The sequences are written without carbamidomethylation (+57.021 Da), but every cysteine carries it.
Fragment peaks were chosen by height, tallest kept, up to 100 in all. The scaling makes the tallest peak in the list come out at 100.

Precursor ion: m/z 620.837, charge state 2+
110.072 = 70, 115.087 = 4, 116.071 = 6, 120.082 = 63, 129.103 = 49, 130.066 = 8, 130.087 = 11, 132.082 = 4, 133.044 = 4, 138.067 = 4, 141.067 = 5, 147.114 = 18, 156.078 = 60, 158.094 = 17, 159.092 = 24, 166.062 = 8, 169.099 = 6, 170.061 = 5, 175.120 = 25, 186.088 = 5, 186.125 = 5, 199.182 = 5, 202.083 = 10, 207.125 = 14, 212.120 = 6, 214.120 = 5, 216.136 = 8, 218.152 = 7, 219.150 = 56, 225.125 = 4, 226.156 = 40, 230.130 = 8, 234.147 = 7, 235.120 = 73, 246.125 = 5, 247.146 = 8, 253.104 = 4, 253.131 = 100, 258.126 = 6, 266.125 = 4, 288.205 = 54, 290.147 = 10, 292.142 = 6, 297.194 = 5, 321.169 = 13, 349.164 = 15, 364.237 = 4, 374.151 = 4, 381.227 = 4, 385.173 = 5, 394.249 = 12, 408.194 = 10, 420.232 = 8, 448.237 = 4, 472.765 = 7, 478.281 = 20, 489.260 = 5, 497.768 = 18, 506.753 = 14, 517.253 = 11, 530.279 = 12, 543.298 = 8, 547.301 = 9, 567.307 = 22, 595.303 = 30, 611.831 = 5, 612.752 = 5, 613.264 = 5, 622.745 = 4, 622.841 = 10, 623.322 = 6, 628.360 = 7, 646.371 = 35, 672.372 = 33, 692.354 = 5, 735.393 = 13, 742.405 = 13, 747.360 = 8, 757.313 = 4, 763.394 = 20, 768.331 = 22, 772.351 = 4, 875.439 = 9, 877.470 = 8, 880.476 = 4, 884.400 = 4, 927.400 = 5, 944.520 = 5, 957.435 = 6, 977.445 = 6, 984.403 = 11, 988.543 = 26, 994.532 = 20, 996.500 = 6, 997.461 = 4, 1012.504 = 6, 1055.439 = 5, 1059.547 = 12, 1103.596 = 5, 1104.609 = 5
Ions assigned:
156.078  y1
253.131  y2
381.227  y3
478.281  y4
646.371  y6
994.532  y10
497.768  y10^2
547.301  y11^2
247.146  b2
595.303  b6
692.354  b7
763.394  b8
988.543  b10
543.298  b11^2
138.067  y1-H2O
235.120  y2-H2O
219.150  a2
567.307  a6
735.393  a8
611.831  precursor-H2O^2
214.120  internal VGG
292.142  internal GPH
297.194  internal APK
349.164  internal GGPH
394.249  internal PAPK
628.360  internal PHPAPK
110.072  imm. H
120.082  imm. F
Candidates, best first:
- FVGGPHPAPKPH (confidence 99%)
Formula: C59H85N17O13
Calculated mass: 1239.6513 Da
Intensity explained: 50%
Bond coverage: 8 of 11
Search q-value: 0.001
Protein match: Mitochondrial 37S ribosomal protein YMR31 (CAALFM_C502190CA, A0A1D8PND4)
Protein positions: 16-27
Protein's organism: Candida albicans
Observed mass: 1239.659 Da
Peptide ends: one end was not made by the enzyme
Order not fixed by the main ion series: G3-H6

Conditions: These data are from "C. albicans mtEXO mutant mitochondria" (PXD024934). This sample is of Candida albicans origin. Sample details: material: isolated mitochondria; extract: FASP trypsin digest. For digestion, trypsin was used. These are HCD spectra acquired on LTQ Orbitrap Elite.